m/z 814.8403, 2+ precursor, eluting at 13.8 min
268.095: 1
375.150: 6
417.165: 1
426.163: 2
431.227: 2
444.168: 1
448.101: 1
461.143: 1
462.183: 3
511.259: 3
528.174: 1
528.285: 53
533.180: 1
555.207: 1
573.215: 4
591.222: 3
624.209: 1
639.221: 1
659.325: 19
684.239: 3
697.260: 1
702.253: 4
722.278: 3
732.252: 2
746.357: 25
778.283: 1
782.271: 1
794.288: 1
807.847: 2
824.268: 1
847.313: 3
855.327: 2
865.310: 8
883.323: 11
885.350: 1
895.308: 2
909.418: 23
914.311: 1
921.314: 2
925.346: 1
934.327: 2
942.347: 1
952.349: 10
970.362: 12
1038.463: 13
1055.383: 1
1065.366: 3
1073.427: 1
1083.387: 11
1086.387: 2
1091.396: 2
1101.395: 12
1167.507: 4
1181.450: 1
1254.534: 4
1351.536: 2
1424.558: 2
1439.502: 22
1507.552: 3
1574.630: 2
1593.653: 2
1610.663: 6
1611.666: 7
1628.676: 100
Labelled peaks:
y3 +QQR 431.227
y4 +P 528.285
y5 +M 659.325
y6 +S 746.357
y7 +Y 909.418
y8 +E 1038.463
y9 +E 1167.507
y10 +S 1254.534
b4 375.150
b5 +S 462.183
b6 +E 591.222
b8 +EY 883.323
b9 +S 970.362
b10 +M 1101.395
y4-NH3 511.259
y11-H2O 1351.536
b5-H2O 444.168
b6-H2O 573.215
b7-H2O 702.253
b8-H2O 865.310
b9-H2O 952.349
b10-H2O 1083.387
a8 855.327
precursor 1628.676
Leading candidate: STADSEEYSMPQQR, 0.99
Modifications: none
Molecular formula: C65H101N19O28S
Calculated mass: 1627.6784 Da
Precursor mass error: -7.6 ppm
Backbone bonds with an ion: 8 of 13
Protein: SH3 domain-containing protein (PDIGIT_LOCUS10601, A0A9W4XMK3)
Position in protein: 683-696
Organism: Periconia digitata

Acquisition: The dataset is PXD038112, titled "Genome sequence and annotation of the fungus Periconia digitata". The sample analysed here came from Periconia digitata. Mycelium ground in liquid nitrogen, sequential Tris/NaCl/urea/guanidine extraction, reduction, alkylation, trypsin digestion, C18 cleanup; nanoUHPLC timsTOF Pro PASEF DDA, Aurora C18 column, 57 min gradient. Conditions of this sample: strain: Y3 (CNCM I-4278); material: mycelium. Proteolysis: trypsin. Acquisition was done on timsTOF Pro.